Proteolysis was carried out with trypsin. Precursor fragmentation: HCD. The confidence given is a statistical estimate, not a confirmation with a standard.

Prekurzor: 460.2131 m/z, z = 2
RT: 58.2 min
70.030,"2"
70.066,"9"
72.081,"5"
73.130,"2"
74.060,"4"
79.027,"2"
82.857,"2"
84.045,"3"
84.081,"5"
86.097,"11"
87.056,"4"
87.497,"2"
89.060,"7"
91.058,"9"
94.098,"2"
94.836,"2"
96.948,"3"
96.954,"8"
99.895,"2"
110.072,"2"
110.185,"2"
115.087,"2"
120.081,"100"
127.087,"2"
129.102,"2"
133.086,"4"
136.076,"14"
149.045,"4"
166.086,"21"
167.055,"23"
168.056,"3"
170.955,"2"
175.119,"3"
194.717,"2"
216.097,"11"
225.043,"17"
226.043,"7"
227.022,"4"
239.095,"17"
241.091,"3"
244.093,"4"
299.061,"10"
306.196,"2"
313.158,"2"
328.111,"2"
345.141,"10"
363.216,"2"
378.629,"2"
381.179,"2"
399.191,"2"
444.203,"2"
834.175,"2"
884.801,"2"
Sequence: TNEVYFF
Confidence: 0.95
Modifications: none
Elemental formula: C45H58N8O13
Precursor error: -0.7 ppm
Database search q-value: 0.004
Precursor neutral mass: 918.412 Da
Stretches of unproven order: T1-N2
Peak labels: 72.081 = imm(V) | 74.060 = a1 | 84.045 = imm(E-H2O) | 87.056 = imm(N) | 120.081 = imm(F) | 136.076 = imm(Y) | 166.086 = y1 | 216.097 = b2 | 244.093 = int NE | 313.158 = y2 | 328.111 = b3-NH3 | 345.141 = b3 | 444.203 = b4